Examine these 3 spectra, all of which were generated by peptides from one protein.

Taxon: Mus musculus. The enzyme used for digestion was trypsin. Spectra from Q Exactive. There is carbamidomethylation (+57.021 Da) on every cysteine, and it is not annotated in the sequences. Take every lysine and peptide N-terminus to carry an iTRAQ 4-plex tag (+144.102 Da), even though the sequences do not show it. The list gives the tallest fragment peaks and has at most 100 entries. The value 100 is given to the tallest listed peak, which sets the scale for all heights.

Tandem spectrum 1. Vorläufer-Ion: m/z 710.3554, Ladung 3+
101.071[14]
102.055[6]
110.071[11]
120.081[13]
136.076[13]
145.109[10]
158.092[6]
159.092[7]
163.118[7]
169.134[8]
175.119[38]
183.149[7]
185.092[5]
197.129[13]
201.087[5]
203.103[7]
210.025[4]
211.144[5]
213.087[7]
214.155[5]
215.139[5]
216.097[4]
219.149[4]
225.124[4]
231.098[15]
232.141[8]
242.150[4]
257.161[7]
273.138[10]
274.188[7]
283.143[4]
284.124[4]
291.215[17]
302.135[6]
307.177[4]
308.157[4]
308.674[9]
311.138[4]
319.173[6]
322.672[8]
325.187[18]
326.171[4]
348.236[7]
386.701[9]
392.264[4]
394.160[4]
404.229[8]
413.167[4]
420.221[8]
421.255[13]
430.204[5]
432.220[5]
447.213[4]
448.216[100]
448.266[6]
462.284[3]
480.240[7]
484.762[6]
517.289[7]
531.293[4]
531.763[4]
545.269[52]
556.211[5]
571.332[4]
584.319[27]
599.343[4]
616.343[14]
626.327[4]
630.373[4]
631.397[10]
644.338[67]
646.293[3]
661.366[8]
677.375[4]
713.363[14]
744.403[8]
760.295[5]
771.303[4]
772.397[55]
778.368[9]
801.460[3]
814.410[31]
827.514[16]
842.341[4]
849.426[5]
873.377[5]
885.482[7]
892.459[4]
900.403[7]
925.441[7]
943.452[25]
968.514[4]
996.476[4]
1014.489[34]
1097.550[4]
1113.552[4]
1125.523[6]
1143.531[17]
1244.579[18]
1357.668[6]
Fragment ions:
| m/z | ion |
|---|---|
| 175.12 | y1 |
| 274.19 | y2 |
| 421.26 | y3 |
| 584.32 | y4 |
| 713.36 | y5 |
| 814.41 | y6 |
| 943.45 | y7 |
| 1014.49 | y8 |
| 1143.53 | y9 |
| 1244.58 | y10 |
| 1357.67 | y11 |
| 232.14 | b1 |
| 319.17 | b2 |
| 448.22 | b3 |
| 545.27 | b4 |
| 644.34 | b5 |
| 772.40 | b6 |
| 885.48 | b7 |
| 158.09 | y1-17 |
| 257.16 | y2-17 |
| 404.23 | y3-17 |
| 925.44 | y7-18 |
| 996.48 | y8-18 |
| 1125.52 | y9-18 |
| 430.20 | b3-18 |
| 626.33 | b5-18 |
| 968.51 | b8-18 |
| 1097.55 | b9-18 |
| 420.22 | a3 |
| 616.34 | a5 |
| 744.40 | a6 |
| 169.13 | int(PV-28) |
| 197.13 | int(PV) |
| 201.09 | int(EA) |
| 203.10 | int(TE-28) |
| 213.09 | int(TE-18) |
| 214.16 | int(QL-28) |
| 215.14 | int(LT) |
| 231.10 | int(TE) |
| 242.15 | int(QL) |
| 283.14 | int(YF-28) |
| 284.12 | int(TEA-18) |
| 302.14 | int(TEA) |
| 311.14 | int(YF) |
| 325.19 | int(PVQ) |
| 326.17 | int(EPV) |
| 394.16 | int(TEY) |
| 101.07 | imm(Q) |
| 102.06 | imm(E) |
| 120.08 | imm(F) |
| 136.08 | imm(Y) |
| 145.11 | whole tag |
Match: SSEPVQLTEAETEYFVR (high)

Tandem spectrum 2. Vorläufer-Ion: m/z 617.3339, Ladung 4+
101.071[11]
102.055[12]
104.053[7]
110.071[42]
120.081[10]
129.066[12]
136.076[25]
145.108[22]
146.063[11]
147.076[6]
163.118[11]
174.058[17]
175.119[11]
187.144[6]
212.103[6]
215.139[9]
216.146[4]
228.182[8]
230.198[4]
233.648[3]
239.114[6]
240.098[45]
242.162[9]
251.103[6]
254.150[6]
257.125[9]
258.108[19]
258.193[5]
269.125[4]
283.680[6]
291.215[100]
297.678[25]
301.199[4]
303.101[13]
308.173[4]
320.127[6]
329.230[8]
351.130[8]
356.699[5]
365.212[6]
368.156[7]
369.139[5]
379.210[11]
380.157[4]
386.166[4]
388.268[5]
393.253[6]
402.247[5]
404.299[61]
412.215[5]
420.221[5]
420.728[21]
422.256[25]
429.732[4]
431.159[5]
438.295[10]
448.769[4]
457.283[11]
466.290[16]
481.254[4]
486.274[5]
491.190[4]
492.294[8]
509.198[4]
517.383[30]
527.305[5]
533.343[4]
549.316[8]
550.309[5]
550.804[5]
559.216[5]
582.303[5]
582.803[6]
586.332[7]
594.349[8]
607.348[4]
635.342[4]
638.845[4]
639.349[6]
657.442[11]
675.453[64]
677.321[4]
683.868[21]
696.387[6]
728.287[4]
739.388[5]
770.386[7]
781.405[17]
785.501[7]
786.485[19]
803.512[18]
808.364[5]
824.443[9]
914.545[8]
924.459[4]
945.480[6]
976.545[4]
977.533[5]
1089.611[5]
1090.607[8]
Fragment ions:
| m/z | ion |
|---|---|
| 291.22 | y1 |
| 422.26 | y2 |
| 781.41 | y5 |
| 527.31 | y6^2 |
| 635.34 | y8^2 |
| 683.87 | y9^2 |
| 216.15 | b1 |
| 329.23 | b2 |
| 466.29 | b3 |
| 233.65 | b3^2 |
| 594.35 | b4 |
| 297.68 | b4^2 |
| 379.21 | b5^2 |
| 429.73 | b6^2 |
| 486.27 | b7^2 |
| 420.73 | b6-18^2 |
| 438.30 | a3 |
| 586.33 | int(PSEK) |
| 101.07 | imm(Q) |
| 102.06 | imm(E) |
| 104.05 | imm(M) |
| 110.07 | imm(H) |
| 120.08 | imm(F) |
| 136.08 | imm(Y) |
| 145.11 | whole tag |
Match: ALHQYTLEPSEKPFDMK (high)

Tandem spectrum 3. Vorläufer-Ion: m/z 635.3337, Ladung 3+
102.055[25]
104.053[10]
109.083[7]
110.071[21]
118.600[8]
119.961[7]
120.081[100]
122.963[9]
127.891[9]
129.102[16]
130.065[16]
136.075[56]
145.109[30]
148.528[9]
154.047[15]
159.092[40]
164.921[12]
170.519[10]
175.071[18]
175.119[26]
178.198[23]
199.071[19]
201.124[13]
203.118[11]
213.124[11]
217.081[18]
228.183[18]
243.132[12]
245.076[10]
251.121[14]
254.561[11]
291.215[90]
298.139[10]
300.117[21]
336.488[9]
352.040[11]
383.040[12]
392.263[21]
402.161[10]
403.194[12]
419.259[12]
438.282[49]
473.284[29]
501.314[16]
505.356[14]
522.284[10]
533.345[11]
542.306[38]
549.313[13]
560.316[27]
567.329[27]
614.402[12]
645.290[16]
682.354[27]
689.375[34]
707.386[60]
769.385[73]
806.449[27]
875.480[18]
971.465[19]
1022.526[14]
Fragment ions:
| m/z | ion |
|---|---|
| 291.22 | y1 |
| 438.28 | y2 |
| 567.33 | y3 |
| 682.35 | y4 |
| 769.39 | y5 |
| 473.28 | b3 |
| 560.32 | b4 |
| 707.39 | b5 |
| 806.45 | b6 |
| 1022.53 | b8 |
| 549.31 | y3-18 |
| 542.31 | b4-18 |
| 689.38 | b5-18 |
| 875.48 | b7-18 |
| 175.07 | int(SS) |
| 199.07 | int(SE-18) |
| 201.12 | int(IS) |
| 217.08 | int(SE) |
| 243.13 | int(EI) |
| 245.08 | int(DE) |
| 102.06 | imm(E) |
| 120.08 | imm(F) |
| 145.11 | whole tag |
Match: QISSFVSEISDEFK (high)

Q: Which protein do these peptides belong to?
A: Coatomer subunit gamma-2 (Copg2, Q9QXK3).

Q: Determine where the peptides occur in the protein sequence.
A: QISSFVSEISDEFK (363-376), ALHQYTLEPSEKPFDMK (561-577), SSEPVQLTEAETEYFVR (630-646).

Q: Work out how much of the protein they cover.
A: Sequence coverage is 6% (48 of 871 residues).